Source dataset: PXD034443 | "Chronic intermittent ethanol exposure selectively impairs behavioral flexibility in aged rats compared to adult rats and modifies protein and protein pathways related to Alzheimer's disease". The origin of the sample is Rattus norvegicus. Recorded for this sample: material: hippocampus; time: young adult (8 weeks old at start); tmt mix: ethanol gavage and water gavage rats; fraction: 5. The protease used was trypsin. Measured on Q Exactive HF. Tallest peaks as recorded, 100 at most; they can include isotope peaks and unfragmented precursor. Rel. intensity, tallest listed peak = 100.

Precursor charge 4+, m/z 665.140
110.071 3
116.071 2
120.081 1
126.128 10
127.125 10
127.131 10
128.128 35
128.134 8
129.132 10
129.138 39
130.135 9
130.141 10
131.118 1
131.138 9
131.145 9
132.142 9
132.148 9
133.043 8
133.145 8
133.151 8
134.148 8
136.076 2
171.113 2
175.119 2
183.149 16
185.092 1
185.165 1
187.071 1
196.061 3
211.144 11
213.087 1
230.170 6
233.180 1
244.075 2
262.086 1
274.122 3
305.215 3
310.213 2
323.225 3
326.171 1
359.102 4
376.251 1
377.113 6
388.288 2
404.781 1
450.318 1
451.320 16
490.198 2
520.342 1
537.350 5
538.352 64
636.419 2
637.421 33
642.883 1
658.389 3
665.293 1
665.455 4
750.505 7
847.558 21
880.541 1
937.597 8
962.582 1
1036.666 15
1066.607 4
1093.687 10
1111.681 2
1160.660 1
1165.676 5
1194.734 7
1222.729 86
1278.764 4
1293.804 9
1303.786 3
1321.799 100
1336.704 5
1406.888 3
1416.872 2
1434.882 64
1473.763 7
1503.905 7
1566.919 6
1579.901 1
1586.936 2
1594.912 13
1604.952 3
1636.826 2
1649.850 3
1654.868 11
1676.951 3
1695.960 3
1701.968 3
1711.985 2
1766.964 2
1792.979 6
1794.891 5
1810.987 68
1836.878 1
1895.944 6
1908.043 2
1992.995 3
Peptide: [TMTpro]-AK[TMTpro]EVGEVLC[Carbamidomethyl]TDPLVSK[TMTpro]
Confidence: 0.99
Modified residues: a TMTpro tag on the N-terminus, a TMTpro tag on K2, carbamidomethylation on C9 and a TMTpro tag on K16
Molecular formula: C99[13C]21H204N22[15N]6O35S
Monoisotopic mass: 2656.5291 Da
Matched intensity: 86%
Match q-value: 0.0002
Source protein: Succinate-semialdehyde dehydrogenase, mitochondrial (Aldh5a1, P51650)
Observed mass: 2656.531 Da
Order taken from the database: none
Identified fragments:
b(7): 1321.799
b(6): 1222.729
b(11): 1810.987
y(2): 538.352
b(8): 1434.882
reporter ion: 129.138
reporter ion: 128.128
y(3): 637.421
y(5): 847.558
y(1): 451.320
int. PL-CO: 183.149
b(4): 1036.666
b(9): 1594.912
int. PL: 211.144
reporter ion: 129.132
reporter ion: 130.141
b(5): 1093.687
reporter ion: 127.125
reporter ion: 126.128
reporter ion: 127.131
a(7): 1293.804
reporter ion: 130.135
reporter ion: 132.142
reporter ion: 131.145
reporter ion: 131.138
reporter ion: 132.148
reporter ion: 133.145
reporter ion: 128.134
C(cam) immonium: 133.043
reporter ion: 134.148
b(3): 937.597
reporter ion: 133.151
y(4): 750.505
a(6): 1194.734
a(9): 1566.919
b(11)-H2O: 1792.979
int. C[Carbamidomethyl]TD: 377.113
int. C[Carbamidomethyl]TD-H2O: 359.102
b(10): 1695.960
a(8): 1406.888
int. LC[Carbamidomethyl]: 274.122
intact tag: 305.215
b(7)-H2O: 1303.786
int. LC[Carbamidomethyl]TD: 490.198
int. PLV: 310.213
b(8)-H2O: 1416.872
b(12): 1908.043
int. C[Carbamidomethyl]T-H2O: 244.075
int. GE: 187.071
int. DP-CO: 185.092
int. DPL: 326.171
y(2)-H2O: 520.342
b(1): 376.251
int. DP: 213.087
y(6): 962.582
b(2)++: 404.781
int. C[Carbamidomethyl]T: 262.086